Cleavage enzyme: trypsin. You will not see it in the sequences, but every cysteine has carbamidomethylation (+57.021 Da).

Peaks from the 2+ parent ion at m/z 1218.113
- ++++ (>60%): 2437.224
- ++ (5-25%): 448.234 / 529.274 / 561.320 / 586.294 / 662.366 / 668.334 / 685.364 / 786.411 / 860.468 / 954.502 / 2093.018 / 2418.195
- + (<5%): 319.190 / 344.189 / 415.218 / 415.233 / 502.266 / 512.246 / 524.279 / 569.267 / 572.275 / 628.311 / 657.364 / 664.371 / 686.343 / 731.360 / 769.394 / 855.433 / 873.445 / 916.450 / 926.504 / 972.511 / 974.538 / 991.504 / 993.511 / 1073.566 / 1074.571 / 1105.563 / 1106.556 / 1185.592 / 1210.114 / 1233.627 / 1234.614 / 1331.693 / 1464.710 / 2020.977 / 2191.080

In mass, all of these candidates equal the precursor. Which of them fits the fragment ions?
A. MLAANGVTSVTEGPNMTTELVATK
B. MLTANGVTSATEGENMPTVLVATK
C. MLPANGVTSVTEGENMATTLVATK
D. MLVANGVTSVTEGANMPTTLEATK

MLVANGVTSVTEGANMPTTLEATK, labeled D. Series b and y, matched ions: 2 for A, 1 for B, 1 for C and 16 for D.

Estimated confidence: confident, 99%
Matched peaks: 319.190 -> y3, 415.218 -> TLEA internal, 415.233 -> b4, 448.234 -> y4, 512.246 -> b5-NH3, 529.274 -> b5, 561.320 -> y5, 569.267 -> b6-NH3, 586.294 -> b6, 662.366 -> y6, 668.334 -> b7-NH3, 685.364 -> b7, 769.394 -> b8-NH3, 786.411 -> b8, 855.433 -> b9-H2O, 860.468 -> y8, 873.445 -> b9, 916.450 -> y18-H2O^2+, 954.502 -> b10-H2O, 972.511 -> b10, 991.504 -> y9, 1073.566 -> b11, 1105.563 -> y10, 1185.592 -> b12-NH3, 2020.977 -> y20, 2191.080 -> y22